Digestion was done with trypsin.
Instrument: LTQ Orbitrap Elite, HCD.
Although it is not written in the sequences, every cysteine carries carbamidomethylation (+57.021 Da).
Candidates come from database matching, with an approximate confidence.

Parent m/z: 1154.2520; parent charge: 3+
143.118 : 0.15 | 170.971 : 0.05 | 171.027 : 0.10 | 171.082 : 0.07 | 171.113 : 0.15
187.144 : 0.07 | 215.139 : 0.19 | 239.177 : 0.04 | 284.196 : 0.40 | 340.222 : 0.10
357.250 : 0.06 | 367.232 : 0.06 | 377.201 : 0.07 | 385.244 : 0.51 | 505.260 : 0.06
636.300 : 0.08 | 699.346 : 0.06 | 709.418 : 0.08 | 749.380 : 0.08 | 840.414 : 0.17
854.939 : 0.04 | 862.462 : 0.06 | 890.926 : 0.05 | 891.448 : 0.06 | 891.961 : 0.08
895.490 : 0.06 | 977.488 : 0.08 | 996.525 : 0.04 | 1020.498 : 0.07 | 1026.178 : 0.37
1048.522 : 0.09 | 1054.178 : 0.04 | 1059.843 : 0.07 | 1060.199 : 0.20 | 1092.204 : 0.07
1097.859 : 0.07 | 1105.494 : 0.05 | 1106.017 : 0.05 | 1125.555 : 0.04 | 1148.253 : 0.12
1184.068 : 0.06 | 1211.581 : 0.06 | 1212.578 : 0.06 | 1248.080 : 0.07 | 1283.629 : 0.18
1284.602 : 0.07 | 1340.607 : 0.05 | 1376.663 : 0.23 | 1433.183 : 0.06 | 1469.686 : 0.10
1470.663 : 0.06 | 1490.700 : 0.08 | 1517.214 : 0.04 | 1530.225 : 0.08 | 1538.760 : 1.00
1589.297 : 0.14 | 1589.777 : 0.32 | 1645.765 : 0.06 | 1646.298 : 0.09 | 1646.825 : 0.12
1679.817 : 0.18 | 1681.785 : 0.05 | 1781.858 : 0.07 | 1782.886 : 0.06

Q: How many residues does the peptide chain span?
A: Its length is 30 residues.

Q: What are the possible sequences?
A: GILTPNLWAERPFGQTPIEEYADILMQTEK
Est. probability: 0.99

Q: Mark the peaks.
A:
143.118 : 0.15 a_2 | 170.971 : 0.05 ? | 171.027 : 0.10 ? | 171.082 : 0.07 ? | 171.113 : 0.15 b_2
187.144 : 0.07 int. LT-28 | 215.139 : 0.19 int. LT | 239.177 : 0.04 ? | 284.196 : 0.40 b_3 | 340.222 : 0.10 ?
357.250 : 0.06 a_4 | 367.232 : 0.06 b_4-18 | 377.201 : 0.07 y_3 | 385.244 : 0.51 b_4 | 505.260 : 0.06 y_4
636.300 : 0.08 y_5 | 699.346 : 0.06 ? | 709.418 : 0.08 b_7 | 749.380 : 0.08 y_6 | 840.414 : 0.17 y_14^2+
854.939 : 0.04 ? | 862.462 : 0.06 y_7 | 890.926 : 0.05 y_15^2+ | 891.448 : 0.06 ? | 891.961 : 0.08 ?
895.490 : 0.06 b_8 | 977.488 : 0.08 y_8 | 996.525 : 0.04 b_18^2+ | 1020.498 : 0.07 ? | 1026.178 : 0.37 ?
1048.522 : 0.09 y_9 | 1054.178 : 0.04 ? | 1059.843 : 0.07 ? | 1060.199 : 0.20 ? | 1092.204 : 0.07 ?
1097.859 : 0.07 ? | 1105.494 : 0.05 ? | 1106.017 : 0.05 ? | 1125.555 : 0.04 ? | 1148.253 : 0.12 precursor-18^3+
1184.068 : 0.06 ? | 1211.581 : 0.06 y_10 | 1212.578 : 0.06 y_10 13C | 1248.080 : 0.07 ? | 1283.629 : 0.18 y_22^2+
1284.602 : 0.07 ? | 1340.607 : 0.05 ? | 1376.663 : 0.23 y_23^2+ | 1433.183 : 0.06 y_24^2+ | 1469.686 : 0.10 y_12
1470.663 : 0.06 ? | 1490.700 : 0.08 ? | 1517.214 : 0.04 ? | 1530.225 : 0.08 y_26-17^2+ | 1538.760 : 1.00 y_26^2+
1589.297 : 0.14 y_27^2+ | 1589.777 : 0.32 ? | 1645.765 : 0.06 ? | 1646.298 : 0.09 ? | 1646.825 : 0.12 ?
1679.817 : 0.18 y_14 | 1681.785 : 0.05 ? | 1781.858 : 0.07 ? | 1782.886 : 0.06 ?

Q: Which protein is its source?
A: Small ribosomal subunit protein uS5 (rps2, O74892), residues 222 to 251.

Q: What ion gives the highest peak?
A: m/z 1538.760: y_26^2+, the last 26 residues (PNLWAERPFGQTPIEEYADILMQTEK), charge 2+.

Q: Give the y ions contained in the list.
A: y3, y4, y5, y6, y7, y8, y9, y10, y12, y14, y15, y22, y23, y24, y26 and y27.

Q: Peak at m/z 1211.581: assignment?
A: For m/z 1211.581, the assignment is y_10: the last 10 residues (YADILMQTEK), charge 1+.